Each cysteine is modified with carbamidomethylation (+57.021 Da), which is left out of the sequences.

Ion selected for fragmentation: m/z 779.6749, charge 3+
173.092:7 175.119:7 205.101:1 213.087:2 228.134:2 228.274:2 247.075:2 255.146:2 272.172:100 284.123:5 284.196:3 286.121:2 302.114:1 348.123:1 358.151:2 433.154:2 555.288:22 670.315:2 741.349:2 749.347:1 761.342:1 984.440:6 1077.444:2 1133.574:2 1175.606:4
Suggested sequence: ATMDWFMGHYIGADADPADPR (90%)
Elemental formula: C103H145N27O32S2 | Calculated monoisotopic mass: 2335.9990 Da | Matched intensity: 90% | Backbone bonds with an ion: 7 of 20 | Observed mass: 2336.003 Da | Stretches of unproven order: A1-T2, M3-I11, G12-D14, P17-D19
Fragment matches:
- y1, 175.119
- y2, 272.172
- y5, 555.288
- y6, 670.315
- y7, 741.349
- y10, 984.440
- b2, 173.092
- y2-NH3, 255.146
- b3-H2O, 286.121
- int. DP, 213.087
- int. MD, 247.075
- int. ADP, 284.123
- int. DW, 302.114
- int. TMD, 348.123
- int. GHY, 358.151
- int. MDW, 433.154

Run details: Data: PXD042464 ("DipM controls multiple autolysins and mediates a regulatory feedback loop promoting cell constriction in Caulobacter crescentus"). In terms of species, the sample is from Caulobacter vibrioides. Recorded for this sample: strain: NA1000 derivative; material: cells; extract: anti-FLAG co-immunoprecipitation after formaldehyde crosslinking. Proteins were subjected to digestion with trypsin. How were the spectra acquired? On Q Exactive Plus, using HCD.